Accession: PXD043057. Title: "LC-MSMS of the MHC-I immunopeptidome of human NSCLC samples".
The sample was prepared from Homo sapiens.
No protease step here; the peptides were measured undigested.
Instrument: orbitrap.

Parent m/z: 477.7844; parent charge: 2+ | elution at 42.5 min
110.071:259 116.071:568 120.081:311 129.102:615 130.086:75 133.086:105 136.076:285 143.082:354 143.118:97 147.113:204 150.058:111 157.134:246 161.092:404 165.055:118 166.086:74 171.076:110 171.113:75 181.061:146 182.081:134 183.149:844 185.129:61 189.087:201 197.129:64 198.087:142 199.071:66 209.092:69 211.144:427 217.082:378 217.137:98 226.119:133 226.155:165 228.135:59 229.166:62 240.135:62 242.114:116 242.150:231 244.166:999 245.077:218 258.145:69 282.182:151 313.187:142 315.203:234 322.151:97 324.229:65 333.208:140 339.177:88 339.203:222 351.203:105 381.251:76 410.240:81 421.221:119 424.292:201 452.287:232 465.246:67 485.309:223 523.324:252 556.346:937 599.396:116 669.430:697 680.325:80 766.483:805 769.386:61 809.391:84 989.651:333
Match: STPLAGLAPK
Match confidence: firm, 99%
Other contenders: nothing close
Mods: none | Elemental formula: C43H75N11O13 | Intensity explained: 49% | Protein match: Bromodomain adjacent to zinc finger domain protein 2A (BAZ2A, Q9UIF9) | Residues: 1376-1385 | Protein's organism: Homo sapiens | Observed mass: 953.554 Da
Marked peaks: 147.113 = y_1 +K, 244.166 = y_2 +P, 315.203 = y_3 +A, 485.309 = y_5 +GL, 556.346 = y_6 +A, 669.430 = y_7 +L, 766.483 = y_8 +P, 189.087 = b_2 +ST, 129.102 = y_1-H2O, 130.086 = y_1-NH3, 226.155 = y_2-H2O, 171.076 = b_2-H2O, 161.092 = a_2, 258.145 = a_3, 242.150 = int LAG, 282.182 = int PLA, 313.187 = int AGLA, 339.203 = int PLAG, 452.287 = int PLAGL, 523.324 = int PLAGLA